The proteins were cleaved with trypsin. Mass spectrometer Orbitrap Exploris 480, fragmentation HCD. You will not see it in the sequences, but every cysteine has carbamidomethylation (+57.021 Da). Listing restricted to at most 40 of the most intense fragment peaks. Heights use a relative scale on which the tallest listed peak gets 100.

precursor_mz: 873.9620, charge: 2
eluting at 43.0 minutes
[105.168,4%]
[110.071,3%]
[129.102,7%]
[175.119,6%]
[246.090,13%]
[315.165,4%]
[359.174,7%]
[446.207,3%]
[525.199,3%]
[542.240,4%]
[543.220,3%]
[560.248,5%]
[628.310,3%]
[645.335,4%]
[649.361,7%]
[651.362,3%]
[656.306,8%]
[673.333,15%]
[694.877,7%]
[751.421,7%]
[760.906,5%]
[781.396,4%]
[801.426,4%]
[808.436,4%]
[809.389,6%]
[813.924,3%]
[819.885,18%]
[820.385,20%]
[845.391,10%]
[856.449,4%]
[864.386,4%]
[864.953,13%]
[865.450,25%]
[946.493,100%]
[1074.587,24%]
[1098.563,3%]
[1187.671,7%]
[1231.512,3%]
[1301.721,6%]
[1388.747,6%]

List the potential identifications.
MNLSNLKPAEGSTKTR (very high, 99%)

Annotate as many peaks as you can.
946.493 = y9, 865.450 = precursor-NH3 2+, 1074.587 = y10, 673.333 = b6, 246.090 = b2, 864.953 = precursor-H2O 2+, 656.306 = b6-NH3, 694.877 = y13 2+, 1187.671 = y11, 649.361 = y6, 359.174 = b3, 751.421 = y14 2+, 1388.747 = y13, 175.119 = y1, 1301.721 = y12, 560.248 = b5, 645.335 = a6, 315.165 = int(NLS), 801.426 = b7, 542.240 = b5-H2O, 808.436 = y15 2+, 543.220 = b5-NH3, 651.362 = y12 2+, 446.207 = b4, 1098.563 = b10